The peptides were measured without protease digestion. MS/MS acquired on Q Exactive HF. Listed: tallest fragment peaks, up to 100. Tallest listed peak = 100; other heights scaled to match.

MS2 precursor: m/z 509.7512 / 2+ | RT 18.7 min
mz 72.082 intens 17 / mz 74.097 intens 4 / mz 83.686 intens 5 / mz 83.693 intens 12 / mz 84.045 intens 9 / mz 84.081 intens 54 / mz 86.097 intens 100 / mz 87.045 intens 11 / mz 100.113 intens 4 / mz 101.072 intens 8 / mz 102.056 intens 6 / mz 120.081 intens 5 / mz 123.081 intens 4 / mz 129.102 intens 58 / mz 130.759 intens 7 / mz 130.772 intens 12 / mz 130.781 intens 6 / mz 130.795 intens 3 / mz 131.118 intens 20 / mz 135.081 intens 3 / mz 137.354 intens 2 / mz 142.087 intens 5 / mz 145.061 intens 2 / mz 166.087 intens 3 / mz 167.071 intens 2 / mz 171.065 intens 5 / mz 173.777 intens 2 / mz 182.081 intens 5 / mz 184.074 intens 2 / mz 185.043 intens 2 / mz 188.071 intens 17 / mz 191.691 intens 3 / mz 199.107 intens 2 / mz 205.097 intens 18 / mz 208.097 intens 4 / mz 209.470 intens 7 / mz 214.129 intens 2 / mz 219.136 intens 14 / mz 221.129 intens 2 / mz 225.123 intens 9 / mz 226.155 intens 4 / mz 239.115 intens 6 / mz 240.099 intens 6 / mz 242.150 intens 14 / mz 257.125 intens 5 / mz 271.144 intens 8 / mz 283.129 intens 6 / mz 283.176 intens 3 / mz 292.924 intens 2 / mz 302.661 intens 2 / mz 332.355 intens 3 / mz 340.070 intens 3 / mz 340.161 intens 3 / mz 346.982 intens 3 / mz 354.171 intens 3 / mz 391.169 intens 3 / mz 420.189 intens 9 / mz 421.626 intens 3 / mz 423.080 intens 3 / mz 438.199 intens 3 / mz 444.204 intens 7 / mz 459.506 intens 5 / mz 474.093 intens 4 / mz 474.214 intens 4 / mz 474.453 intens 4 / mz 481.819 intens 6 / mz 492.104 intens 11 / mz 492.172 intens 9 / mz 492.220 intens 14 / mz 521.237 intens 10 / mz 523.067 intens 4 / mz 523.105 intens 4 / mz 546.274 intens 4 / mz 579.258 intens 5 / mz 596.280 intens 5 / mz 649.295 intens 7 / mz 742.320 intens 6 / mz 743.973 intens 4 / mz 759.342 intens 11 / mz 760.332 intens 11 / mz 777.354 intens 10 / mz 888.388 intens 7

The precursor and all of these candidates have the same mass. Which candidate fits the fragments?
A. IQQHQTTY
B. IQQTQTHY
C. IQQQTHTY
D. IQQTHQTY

Choice C, IQQQTHTY. b and y ion matches: 5 for A, 5 for B, 7 for C and 5 for D.

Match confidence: 99%
Fragment matches: 86.097 is L/I immonium | 242.150 is b2 | 759.342 is y6-H2O | 760.332 is y6-NH3 | 521.237 is y4 | 777.354 is y6 | 225.123 is b2-NH3 | 420.189 is y3 | 84.045 is Q-NH3 immonium | 101.072 is Q immonium | 888.388 is y7-NH3 | 649.295 is y5 | 444.204 is y7-H2O²⁺ | 283.129 is y2 | 182.081 is y1 | 340.161 is int. THT